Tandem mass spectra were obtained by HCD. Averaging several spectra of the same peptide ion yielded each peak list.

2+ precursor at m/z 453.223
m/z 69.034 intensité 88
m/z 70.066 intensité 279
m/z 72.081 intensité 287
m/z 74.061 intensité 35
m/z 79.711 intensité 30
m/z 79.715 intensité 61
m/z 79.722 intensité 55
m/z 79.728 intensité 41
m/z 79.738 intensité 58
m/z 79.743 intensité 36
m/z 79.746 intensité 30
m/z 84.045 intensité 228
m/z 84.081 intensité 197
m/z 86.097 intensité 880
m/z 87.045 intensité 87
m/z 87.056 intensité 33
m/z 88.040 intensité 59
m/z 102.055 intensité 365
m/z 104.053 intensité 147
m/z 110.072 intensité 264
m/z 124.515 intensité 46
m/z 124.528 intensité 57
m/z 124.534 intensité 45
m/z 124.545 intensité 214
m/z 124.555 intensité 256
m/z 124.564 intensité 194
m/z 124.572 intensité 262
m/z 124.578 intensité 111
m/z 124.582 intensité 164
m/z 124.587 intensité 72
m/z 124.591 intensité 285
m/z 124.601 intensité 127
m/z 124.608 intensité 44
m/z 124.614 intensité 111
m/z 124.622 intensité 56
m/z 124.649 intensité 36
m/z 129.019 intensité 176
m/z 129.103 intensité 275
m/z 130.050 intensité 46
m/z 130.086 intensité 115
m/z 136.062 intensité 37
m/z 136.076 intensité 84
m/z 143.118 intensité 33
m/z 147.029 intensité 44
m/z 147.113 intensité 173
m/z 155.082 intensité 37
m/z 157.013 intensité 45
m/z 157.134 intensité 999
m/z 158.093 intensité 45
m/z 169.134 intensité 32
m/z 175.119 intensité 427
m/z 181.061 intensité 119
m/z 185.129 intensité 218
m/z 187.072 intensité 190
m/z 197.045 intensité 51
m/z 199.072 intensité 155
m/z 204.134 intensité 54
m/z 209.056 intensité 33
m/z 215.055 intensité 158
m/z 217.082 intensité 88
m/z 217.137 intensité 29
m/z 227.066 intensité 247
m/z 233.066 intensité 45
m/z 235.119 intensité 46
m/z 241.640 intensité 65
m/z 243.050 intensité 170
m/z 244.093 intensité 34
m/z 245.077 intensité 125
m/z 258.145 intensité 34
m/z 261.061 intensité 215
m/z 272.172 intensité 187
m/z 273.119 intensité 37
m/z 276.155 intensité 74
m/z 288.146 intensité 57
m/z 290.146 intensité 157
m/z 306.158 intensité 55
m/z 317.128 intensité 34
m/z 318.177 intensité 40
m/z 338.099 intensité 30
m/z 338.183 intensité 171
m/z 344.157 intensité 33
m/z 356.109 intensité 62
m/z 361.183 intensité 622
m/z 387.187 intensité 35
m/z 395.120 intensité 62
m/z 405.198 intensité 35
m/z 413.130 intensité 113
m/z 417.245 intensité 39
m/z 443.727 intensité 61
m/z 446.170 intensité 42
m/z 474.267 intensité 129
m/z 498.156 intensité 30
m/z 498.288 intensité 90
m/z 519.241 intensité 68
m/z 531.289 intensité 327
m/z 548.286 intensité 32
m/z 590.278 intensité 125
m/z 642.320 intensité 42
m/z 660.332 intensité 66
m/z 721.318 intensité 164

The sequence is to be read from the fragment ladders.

The precursor appears at m/z 453.223 with charge 2+; its neutral mass is 904.431 Da.

y-ion ladder, read starting at the C-terminus, from H2O plus a proton (19.018):
y1 147.113: +128.095 = K
y2 276.155: +129.042 = E
y3 405.198: +129.043 = E
y4 519.241: +114.043 = N
y5 590.278: +71.037 = A
y6 721.318: +131.040 = M
What remains between the final y ion and the whole peptide (MH+)? 184.12 = a mass that would fit A + L/I

Together the steps give [184.12 Da]MANEEK, with each open stretch written as its mass.

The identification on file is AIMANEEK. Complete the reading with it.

AI accounts for the 184.12 gap (calc. 184.121).
The peptide's calculated mass is 904.432 Da.

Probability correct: 0.99
Peak assignments: y1 (147.113) | y2 (276.155) | y3 (405.198) | y4 (519.241) | y5 (590.278) | y6 (721.318) | b2 (185.129) | y1-H2O (129.103) | y1-NH3 (130.086) | y2-H2O (258.145) | y3-H2O (387.187) | a2 (157.134) | internal MAN (317.128) | internal MANE (446.170) | immonium E-H2O (84.045) | immonium K-NH3 (84.081) | immonium L/I (86.097) | immonium N (87.056) | immonium E (102.055) | immonium M (104.053)